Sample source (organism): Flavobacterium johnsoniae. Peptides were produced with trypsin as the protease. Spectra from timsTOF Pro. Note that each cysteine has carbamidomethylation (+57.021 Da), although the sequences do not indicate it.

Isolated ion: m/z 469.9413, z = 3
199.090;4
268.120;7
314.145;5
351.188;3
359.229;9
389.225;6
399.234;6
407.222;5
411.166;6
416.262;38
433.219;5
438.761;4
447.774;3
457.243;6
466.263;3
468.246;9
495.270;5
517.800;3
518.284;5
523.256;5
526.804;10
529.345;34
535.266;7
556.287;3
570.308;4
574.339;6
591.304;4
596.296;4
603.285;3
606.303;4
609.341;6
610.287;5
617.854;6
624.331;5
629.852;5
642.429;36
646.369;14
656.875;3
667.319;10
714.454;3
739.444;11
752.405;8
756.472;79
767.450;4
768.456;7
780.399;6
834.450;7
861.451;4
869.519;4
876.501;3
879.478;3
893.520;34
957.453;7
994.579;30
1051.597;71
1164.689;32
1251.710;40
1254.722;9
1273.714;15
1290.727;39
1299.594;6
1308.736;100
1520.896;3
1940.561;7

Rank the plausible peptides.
{"VGSLGTHNLLGLAR": 0.99}

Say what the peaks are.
[(399.234, "y4-17"), (416.262, "y4"), (438.761, "y8-17^2"), (529.345, "y5"), (574.339, "y11-17^2"), (617.854, "y12-17^2"), (642.429, "y6"), (739.444, "y7-17"), (756.472, "y7"), (861.451, "b9-18"), (876.501, "y8-17"), (879.478, "b9"), (893.520, "y8"), (994.579, "y9"), (1051.597, "y10"), (1164.689, "y11"), (1251.710, "y12"), (1290.727, "y13-18"), (1308.736, "y13")]

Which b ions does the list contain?
b9.

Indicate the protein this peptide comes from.
UDP-glucuronate decarboxylase (BKM63_06190, A0A1J7CLP9), residues 93 to 106 (shared; other genes: 1).

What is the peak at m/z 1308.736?
The m/z 1308.736 peak is y13, meaning the last 13 residues (GSLGTHNLLGLAR), charge 1+.

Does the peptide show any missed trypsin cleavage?
Zero.